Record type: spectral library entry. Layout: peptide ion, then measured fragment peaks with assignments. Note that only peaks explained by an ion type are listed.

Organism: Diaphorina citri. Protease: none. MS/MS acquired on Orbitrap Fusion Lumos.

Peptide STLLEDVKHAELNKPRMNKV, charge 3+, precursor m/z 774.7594
110.071 ... 379 "imm H"
161.092 ... 356 "a2"
171.076 ... 240 "b2-H2O"
189.087 ... 459 "b2"
284.160 ... 999 "b3-H2O"
302.171 ... 286 "b3"
358.160 ... 220 "LED internal"
718.893 ... 348 "y12 2+"
744.419 ... 574 "y6"
782.937 ... 225 "y13 2+"
832.477 ... 272 "y14 2+"
889.988 ... 285 "y15 2+"
945.503 ... 180 "y16-H2O 2+"
954.507 ... 443 "y16 2+"
986.557 ... 249 "y8"
1011.049 ... 546 "y17 2+"
1067.595 ... 275 "y18 2+"
1099.632 ... 190 "y9"
1228.679 ... 230 "y10"
1299.728 ... 329 "y11"
1436.770 ... 249 "y12"
Confidence in the match: 99%

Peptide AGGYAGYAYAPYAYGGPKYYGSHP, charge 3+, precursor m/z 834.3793
110.071 ... 378 "imm H"
116.071 ... 86 "y1"
136.076 ... 999 "imm Y"
186.089 ... 127 "b3"
193.098 ... 206 "GY-CO internal"
207.112 ... 125 "YA-CO internal"
221.091 ... 96 "GY internal"
233.128 ... 158 "PY-CO internal"
235.106 ... 186 "YA internal"
261.123 ... 207 "PY internal"
278.113 ... 112 "GGY internal"
292.128 ... 299 "GYA internal"
321.155 ... 403 "a4"
332.161 ... 204 "YAP internal"
349.148 ... 222 "b4"
363.166 ... 124 "AGYA internal"
375.163 ... 118 "YGGP internal"
721.318 ... 110 "y13-H2O 2+"
730.330 ... 96 "y13 2+"
778.862 ... 471 "y14 2+"
814.380 ... 204 "y15 2+"
895.913 ... 112 "y16 2+"
931.435 ... 105 "y17 2+"
948.454 ... 102 "y8"
1041.477 ... 90 "y19 2+"
1062.506 ... 139 "y10"
1225.558 ... 112 "y11"
1556.714 ... 202 "y14"
Confidence in the match: 99%

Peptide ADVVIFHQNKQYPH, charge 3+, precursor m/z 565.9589
110.072 ... 388 "imm H"
120.081 ... 161 "imm F"
136.076 ... 768 "imm Y"
156.077 ... 442 "y1"
159.077 ... 202 "a2"
171.150 ... 221 "VV-CO internal"
187.072 ... 330 "b2"
199.145 ... 114 "VV internal"
235.118 ... 226 "y2-H2O"
253.130 ... 705 "y2"
286.139 ... 540 "b3"
526.259 ... 534 "y8 2+"
591.280 ... 111 "y9-NH3 2+"
599.794 ... 532 "y9 2+"
647.822 ... 115 "y10-NH3 2+"
656.336 ... 999 "y10 2+"
697.356 ... 112 "y11-NH3 2+"
705.870 ... 737 "y11 2+"
706.373 ... 784 "y11 2+ isotope"
755.402 ... 310 "y12 2+"
812.920 ... 182 "y13 2+"
914.454 ... 158 "y7"
Confidence in the match: 99%